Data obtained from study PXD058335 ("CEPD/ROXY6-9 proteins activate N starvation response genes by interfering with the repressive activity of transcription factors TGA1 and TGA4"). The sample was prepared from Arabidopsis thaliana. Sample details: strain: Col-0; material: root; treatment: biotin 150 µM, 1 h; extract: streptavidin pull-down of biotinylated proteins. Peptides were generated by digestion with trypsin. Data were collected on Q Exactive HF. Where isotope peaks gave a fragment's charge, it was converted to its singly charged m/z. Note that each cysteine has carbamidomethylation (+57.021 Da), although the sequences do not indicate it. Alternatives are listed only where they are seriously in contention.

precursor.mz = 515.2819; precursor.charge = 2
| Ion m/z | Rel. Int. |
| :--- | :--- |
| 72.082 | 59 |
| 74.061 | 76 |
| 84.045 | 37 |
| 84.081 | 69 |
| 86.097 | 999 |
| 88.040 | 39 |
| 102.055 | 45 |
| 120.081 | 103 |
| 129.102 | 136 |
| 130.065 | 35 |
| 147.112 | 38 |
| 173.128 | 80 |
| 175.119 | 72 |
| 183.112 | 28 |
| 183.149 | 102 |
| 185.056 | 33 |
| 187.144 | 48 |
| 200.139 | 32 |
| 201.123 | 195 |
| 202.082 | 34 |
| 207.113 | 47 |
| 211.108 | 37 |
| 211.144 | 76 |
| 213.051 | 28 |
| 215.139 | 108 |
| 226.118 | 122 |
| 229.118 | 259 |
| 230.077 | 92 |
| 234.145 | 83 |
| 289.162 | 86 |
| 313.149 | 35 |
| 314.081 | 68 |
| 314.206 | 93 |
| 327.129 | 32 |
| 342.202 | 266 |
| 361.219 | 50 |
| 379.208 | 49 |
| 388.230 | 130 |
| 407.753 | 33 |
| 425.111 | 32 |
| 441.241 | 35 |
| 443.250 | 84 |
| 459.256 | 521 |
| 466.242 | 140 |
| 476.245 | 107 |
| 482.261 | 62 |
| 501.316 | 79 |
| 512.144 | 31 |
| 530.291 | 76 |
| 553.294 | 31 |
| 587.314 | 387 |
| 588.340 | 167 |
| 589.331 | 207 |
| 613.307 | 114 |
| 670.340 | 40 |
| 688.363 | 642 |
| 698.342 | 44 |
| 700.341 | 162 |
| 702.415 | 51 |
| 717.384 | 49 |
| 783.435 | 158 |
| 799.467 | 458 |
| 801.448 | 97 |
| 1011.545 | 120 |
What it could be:
1) [Formyl]-SILTGAPQSK, probability 0.75
2) S[Formyl]ILTGAPQSK, probability 0.15
The site of the modification is ambiguous.
Measured neutral mass: 1028.549 Da
Annotation (top candidate):
74.061: imm T
84.045: imm Q-NH3
84.081: imm K-NH3
86.097: imm L/I
88.040: a1
129.102: y1-H2O
147.112: y1
187.144: internal-LT-CO
201.123: a2
211.108: b2-H2O
215.139: internal-LT
226.118: internal-PQ
229.118: b2
234.145: y2
313.149: internal-PQS
314.206: a3
342.202: b3
441.241: y4-H2O
443.250: b4
459.256: y4
482.261: b5-H2O
530.291: y5
553.294: b6-H2O
587.314: y6
688.363: y7
783.435: y8-H2O
801.448: y8